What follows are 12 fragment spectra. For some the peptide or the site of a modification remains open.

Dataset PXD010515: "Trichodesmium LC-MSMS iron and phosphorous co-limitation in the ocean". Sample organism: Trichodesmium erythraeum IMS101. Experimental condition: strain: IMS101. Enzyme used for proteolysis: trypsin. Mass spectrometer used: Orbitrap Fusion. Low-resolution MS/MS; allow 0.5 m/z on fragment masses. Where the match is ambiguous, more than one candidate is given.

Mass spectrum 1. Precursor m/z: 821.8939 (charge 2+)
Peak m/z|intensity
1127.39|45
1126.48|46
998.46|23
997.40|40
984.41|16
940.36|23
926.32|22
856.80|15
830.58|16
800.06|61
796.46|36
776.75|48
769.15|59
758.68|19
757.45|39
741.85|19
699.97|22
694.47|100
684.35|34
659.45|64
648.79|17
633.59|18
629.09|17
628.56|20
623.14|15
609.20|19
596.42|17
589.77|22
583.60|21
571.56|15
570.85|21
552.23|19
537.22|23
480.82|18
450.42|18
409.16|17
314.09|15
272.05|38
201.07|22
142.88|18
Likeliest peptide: unknown

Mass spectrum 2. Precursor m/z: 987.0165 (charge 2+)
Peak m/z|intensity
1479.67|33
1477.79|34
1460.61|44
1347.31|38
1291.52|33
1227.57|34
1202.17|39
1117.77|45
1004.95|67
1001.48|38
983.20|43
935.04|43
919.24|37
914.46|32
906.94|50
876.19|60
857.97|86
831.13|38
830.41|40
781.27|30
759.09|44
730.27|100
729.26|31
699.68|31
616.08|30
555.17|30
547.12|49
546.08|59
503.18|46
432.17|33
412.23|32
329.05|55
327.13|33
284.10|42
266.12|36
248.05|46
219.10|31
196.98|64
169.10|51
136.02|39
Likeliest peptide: not identified

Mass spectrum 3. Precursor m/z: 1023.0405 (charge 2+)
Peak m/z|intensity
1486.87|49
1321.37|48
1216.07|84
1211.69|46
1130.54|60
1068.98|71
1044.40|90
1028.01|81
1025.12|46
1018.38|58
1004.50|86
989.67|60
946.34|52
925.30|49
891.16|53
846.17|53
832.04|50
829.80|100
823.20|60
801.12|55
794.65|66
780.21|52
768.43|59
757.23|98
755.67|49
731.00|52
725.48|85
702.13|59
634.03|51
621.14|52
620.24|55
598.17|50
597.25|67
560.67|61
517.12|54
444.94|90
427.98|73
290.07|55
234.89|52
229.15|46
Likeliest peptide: no peptide assigned

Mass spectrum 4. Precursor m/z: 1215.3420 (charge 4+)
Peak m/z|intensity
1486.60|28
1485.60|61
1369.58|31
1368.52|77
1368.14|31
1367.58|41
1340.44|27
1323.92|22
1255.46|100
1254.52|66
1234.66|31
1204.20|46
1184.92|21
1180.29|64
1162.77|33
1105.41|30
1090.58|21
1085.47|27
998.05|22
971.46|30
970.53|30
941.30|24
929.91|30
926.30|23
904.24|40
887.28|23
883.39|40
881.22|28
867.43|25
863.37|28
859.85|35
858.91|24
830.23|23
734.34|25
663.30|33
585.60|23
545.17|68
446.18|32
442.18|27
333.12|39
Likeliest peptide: unknown

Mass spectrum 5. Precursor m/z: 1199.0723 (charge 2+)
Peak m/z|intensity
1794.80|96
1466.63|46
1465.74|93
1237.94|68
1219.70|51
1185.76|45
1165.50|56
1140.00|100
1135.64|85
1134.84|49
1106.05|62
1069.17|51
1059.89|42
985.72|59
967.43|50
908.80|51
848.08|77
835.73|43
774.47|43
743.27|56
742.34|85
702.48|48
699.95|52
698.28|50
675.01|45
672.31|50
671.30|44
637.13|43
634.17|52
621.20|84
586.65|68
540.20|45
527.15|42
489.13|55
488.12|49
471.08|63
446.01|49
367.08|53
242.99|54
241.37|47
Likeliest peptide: not identified

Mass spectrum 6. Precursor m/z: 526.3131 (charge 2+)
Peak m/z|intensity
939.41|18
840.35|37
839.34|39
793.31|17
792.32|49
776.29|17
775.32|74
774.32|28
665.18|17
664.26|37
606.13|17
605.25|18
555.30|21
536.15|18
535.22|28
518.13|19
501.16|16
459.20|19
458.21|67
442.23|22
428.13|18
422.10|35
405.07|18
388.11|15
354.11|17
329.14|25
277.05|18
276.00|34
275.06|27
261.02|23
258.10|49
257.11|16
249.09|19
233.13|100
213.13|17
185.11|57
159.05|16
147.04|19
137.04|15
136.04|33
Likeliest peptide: VIYAFPTLK
Reliability: 70%
Annotated peaks: 136.04 = immonium Y | 147.04 = y1 | 185.11 = a2 | 213.13 = b2 | 458.21 = y4 | 459.20 = y4 isotope | 605.25 = y5 | 774.32 = b7-H2O | 792.32 = b7 | 793.31 = b7 isotope | 839.34 = y7

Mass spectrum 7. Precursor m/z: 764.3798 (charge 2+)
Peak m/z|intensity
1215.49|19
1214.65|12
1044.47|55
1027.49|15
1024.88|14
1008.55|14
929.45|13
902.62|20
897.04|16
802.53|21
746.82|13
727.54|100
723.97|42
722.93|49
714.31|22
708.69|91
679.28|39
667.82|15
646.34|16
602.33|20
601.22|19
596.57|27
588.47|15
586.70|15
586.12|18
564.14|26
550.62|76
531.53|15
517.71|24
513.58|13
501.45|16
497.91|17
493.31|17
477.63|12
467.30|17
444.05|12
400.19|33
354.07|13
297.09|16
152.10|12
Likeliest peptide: unidentified

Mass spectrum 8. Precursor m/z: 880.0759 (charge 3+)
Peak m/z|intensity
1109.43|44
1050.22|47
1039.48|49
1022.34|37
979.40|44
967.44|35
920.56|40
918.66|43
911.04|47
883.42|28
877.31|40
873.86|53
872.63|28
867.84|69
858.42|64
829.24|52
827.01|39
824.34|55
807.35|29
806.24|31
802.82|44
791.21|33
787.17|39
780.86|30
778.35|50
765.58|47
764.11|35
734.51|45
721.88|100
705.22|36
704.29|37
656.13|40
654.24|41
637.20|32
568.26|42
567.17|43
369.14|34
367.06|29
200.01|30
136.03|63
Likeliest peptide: no peptide assigned

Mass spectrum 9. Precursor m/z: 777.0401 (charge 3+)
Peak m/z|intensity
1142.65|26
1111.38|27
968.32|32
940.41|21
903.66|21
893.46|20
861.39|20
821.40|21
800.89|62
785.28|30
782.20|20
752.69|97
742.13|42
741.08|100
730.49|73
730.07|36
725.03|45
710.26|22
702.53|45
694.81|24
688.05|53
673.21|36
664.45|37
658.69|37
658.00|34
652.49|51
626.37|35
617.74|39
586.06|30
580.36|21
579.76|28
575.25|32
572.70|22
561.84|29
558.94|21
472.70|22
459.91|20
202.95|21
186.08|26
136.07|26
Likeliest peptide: unknown

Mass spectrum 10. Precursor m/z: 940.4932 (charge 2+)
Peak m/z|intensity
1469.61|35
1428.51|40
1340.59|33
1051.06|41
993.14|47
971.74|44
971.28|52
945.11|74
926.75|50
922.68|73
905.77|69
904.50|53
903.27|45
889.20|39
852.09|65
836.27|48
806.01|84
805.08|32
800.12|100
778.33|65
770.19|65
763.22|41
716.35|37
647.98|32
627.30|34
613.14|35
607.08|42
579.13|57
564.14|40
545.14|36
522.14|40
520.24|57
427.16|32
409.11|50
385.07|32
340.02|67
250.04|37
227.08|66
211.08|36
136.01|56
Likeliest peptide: LPELSTFVSQGNSPYLK
Reliability: 90%
Elemental formula: C86H134N20O27 | Share of listed intensity explained: 26% | Taxon: Trichodesmium erythraeum | Stretches of unproven order: L1-P2, L4-S5, T6-V8, S9-Q10, G11-N12, P14-K17
Annotated peaks: 136.01 = immonium Y | 211.08 = b2 | 340.02 = b3 | 520.24 = y4 | 522.14 = b5-H2O | 607.08 = y5 | 770.19 = b7-H2O | 778.33 = y7 | 993.14 = y9 | 1340.59 = y12

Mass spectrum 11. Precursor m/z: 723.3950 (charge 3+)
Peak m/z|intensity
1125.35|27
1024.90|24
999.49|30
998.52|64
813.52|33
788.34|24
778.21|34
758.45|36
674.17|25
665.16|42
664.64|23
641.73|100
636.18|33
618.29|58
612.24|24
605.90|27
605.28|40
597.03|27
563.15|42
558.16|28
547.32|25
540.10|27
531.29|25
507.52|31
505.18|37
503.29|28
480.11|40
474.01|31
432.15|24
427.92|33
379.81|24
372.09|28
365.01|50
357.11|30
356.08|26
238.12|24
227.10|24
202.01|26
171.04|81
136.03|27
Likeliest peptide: LLEETLEDNIPLAVAIGTEK
Reliability: 90%
Elemental formula: C96H162N22O34 | Share of listed intensity explained: 18% | Taxon: Trichodesmium erythraeum | Stretches of unproven order: E4-I10, P11-L12, A13-V14, I16-K20
Annotated peaks: 227.10 = b2 | 356.08 = b3 | 547.32 = y5 | 618.29 = y6 | 788.34 = y8 | 998.52 = y10 | 999.49 = y10 isotope

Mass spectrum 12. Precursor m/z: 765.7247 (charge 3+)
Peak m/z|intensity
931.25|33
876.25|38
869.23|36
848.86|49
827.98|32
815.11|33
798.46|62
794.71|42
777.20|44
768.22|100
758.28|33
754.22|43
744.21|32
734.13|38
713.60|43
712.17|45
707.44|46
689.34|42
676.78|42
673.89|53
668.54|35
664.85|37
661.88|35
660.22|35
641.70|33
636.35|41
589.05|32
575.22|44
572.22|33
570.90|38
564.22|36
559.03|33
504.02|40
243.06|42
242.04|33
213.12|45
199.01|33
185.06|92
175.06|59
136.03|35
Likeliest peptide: unassigned